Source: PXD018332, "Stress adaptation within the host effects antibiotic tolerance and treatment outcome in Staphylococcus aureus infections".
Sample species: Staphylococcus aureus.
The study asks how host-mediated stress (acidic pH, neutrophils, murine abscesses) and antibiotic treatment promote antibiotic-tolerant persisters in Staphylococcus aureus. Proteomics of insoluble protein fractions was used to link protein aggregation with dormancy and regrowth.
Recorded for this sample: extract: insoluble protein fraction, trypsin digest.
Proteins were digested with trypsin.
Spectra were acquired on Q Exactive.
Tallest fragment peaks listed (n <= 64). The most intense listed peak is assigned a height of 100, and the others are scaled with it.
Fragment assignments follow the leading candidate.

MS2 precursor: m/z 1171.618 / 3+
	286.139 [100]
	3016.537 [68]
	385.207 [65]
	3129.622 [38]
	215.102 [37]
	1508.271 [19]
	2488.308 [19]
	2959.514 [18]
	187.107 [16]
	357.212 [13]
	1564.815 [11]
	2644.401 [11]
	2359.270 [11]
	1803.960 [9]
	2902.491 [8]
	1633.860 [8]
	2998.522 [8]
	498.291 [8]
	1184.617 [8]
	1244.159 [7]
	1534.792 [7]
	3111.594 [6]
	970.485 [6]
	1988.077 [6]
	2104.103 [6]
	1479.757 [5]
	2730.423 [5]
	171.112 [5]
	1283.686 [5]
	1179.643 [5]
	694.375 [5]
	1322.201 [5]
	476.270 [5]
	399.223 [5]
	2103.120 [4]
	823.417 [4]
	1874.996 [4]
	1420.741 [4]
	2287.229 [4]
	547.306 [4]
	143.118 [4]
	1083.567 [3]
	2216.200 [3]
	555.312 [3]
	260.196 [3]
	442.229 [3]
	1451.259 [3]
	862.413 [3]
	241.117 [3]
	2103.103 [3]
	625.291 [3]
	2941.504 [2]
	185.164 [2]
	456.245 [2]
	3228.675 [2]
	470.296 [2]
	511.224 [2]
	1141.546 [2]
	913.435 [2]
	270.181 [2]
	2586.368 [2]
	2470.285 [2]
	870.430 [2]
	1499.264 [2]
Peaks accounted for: 260.196 = y(2) +LK, 476.270 = y(4) +SE, 547.306 = y(5) +A, 694.375 = y(6) +F, 823.417 = y(7) +E, 970.485 = y(8) +F, 1083.567 = y(9) +L, 1184.617 = y(10) +T, 1283.686 = y(11) +V, 1420.741 = y(12) +H, 1534.792 = y(13) +N, 1633.860 = y(14) +V, 1803.960 = y(16) +GI, 1874.996 = y(17) +A, 1988.077 = y(18) +L, 2103.120 = y(19) +D, 2216.200 = y(20) +I, 2287.229 = y(21) +A, 1179.643 = y(22)(2+) +A, 1244.159 = y(23)(2+) +E, 2586.368 = y(24) +V, 1322.201 = y(25)(2+) +G, 2730.423 = y(26) +S, 1451.259 = y(28)(2+) +GN, 1479.757 = y(29)(2+) +G, 1508.271 = y(30)(2+) +G, 1564.815 = y(31)(2+) +I, 215.102 = b(2) +DV, 286.139 = b(3) +A, 385.207 = b(4) +V, 498.291 = b(5) +I, 555.312 = b(6) +G, 870.430 = b(10), 2470.285 = y(23)-NH3, 2941.504 = y(29)-NH3, 2998.522 = y(30)-NH3, 1499.264 = y(30)-H2O(2+), 3111.594 = y(31)-NH3, 187.107 = a(2), 357.212 = a(4), 470.296 = a(5), 143.118 = internal VA-CO, 171.112 = internal VA, 270.181 = internal VAV
Candidate: DVAVIGGGNSGVEAAIDLAGIVNHVTLFEFASELK, high, 99%
Chemical formula: C157H250N40O51
Species: Staphylococcus aureus
Order not shown by the fragments: D1-V2, G8-N9, G20-I21, S32-E33, L34-K35